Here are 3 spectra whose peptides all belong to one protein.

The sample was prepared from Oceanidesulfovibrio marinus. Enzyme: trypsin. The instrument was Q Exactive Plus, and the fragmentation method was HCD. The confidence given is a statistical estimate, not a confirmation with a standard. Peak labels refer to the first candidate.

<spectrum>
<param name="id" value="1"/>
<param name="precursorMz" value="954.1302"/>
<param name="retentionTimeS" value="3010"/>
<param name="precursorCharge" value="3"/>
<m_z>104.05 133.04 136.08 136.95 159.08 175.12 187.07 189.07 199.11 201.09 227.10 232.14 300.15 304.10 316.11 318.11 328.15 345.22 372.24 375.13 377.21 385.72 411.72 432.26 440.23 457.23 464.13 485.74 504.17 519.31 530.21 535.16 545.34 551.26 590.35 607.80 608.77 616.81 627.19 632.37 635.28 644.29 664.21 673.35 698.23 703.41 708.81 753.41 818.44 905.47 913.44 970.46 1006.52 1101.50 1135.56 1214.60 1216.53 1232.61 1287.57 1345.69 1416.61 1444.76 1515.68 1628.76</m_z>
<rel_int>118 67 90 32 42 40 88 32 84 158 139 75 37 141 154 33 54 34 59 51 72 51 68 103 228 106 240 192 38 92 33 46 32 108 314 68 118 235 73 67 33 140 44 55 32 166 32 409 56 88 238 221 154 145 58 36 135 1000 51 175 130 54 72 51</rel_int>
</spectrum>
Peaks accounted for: 104.05 Imm-M, 133.04 Imm-C(cam), 136.08 Imm-Y, 159.08 internal AS, 175.12 y1, 187.07 internal DA, 189.07 internal GM, 199.11 internal PE-28, 201.09 internal AE, 227.10 internal PE, 232.14 y2, 300.15 internal AEV, 304.10 internal GMD, 316.11 internal DAE, 318.11 internal MDA, 328.15 internal PET, 345.22 y3, 372.24 b2, 375.13 internal GMDA, 432.26 y4, 464.13 internal C(cam)GMD, 519.31 b3, 530.21 internal PETSD, 545.34 y5, 590.35 b4, 607.80 y12-18^2, 616.81 y12^2, 632.37 y6, 673.35 y13^2, 703.41 y7, 753.41 b5, 818.44 y8, 905.47 y9, 913.44 b6, 970.46 b7, 1006.52 y10, 1101.50 b8, 1135.56 y11, 1214.60 y12-18, 1216.53 b9, 1232.61 y12, 1287.57 b10, 1345.69 y13, 1416.61 b11, 1444.76 y14, 1515.68 b12, 1628.76 b13
What it could be: {"(tmt)-AAFAYC(cam)GMDAEVLPETSDASLSLGR": "99%"}

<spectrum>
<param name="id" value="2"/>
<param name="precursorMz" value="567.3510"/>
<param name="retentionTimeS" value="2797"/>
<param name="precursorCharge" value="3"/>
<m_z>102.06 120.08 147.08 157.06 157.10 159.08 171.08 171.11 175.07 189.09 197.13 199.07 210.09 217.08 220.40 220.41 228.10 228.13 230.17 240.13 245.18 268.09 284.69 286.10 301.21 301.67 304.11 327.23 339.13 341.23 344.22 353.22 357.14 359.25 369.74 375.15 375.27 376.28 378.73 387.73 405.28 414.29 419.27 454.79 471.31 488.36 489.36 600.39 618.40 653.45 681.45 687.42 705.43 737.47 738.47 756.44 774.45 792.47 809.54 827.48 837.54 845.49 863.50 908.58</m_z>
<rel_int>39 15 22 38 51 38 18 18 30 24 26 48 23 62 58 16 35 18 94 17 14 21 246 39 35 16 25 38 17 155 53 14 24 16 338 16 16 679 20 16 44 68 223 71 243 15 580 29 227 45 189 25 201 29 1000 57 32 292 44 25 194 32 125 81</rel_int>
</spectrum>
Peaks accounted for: 102.06 Imm-E, 147.08 internal SS-28, 157.06 internal SS-18, 157.10 internal GV, 159.08 internal AS, 171.11 internal LG, 175.07 internal SS, 189.09 internal SE-28, 199.07 internal SE-18, 217.08 internal SE, 228.13 internal GVA, 230.17 cleaved tag, 245.18 y2^2, 286.10 internal SSE-18, 301.21 b1, 304.11 internal SSE, 344.22 y4-18^2, 353.22 y4^2, 359.25 y1-17, 375.15 internal ASSE, 376.28 y1, 387.73 y5-18^2, 414.29 b2, 471.31 b3, 489.36 y2, 600.39 y3-18, 618.40 y3, 653.45 a5, 681.45 b5, 687.42 y4-18, 705.43 y4, 738.47 b6, 774.45 y5-18, 792.47 y5, 809.54 a7, 837.54 b7, 845.49 y6-18, 863.50 y6, 908.58 b8
What it could be: {"(tmt)-ALGPLGVASSELK(tmt)": "99%"}

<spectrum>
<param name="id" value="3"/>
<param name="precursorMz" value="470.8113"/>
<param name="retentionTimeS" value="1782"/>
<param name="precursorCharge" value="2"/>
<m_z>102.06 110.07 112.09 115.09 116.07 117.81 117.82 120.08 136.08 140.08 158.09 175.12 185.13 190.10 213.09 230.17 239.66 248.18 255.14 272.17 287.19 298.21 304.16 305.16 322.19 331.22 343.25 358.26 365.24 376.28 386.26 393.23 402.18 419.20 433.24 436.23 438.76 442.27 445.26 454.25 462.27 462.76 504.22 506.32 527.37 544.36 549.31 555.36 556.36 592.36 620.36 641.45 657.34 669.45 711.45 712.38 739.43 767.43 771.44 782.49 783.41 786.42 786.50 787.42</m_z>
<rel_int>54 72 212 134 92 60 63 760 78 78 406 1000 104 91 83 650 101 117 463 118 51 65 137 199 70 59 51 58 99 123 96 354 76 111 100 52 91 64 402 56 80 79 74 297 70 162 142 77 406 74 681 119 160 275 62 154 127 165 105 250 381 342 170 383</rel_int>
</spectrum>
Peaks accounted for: 112.09 Imm-R-17, 158.09 y1-17, 175.12 y1, 230.17 cleaved tag, 255.14 y2-17, 272.17 y2, 287.19 b1, 358.26 a2, 386.26 b2, 442.27 y4, 555.36 y5, 556.36 b4, 641.45 a5, 669.45 b5
What it could be: {"(tmt)-GVIGIPR": "98%"}

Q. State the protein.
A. CoA protein activase (DQK91_20115, A0A6P1ZAP5).

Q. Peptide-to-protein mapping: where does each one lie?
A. GVIGIPR (686-692), ALGPLGVASSELK (826-838), AAFAYCGMDAEVLPETSDASLSLGR (1054-1078).

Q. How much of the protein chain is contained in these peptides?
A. Coverage: 45 of 1433 residues, 3%.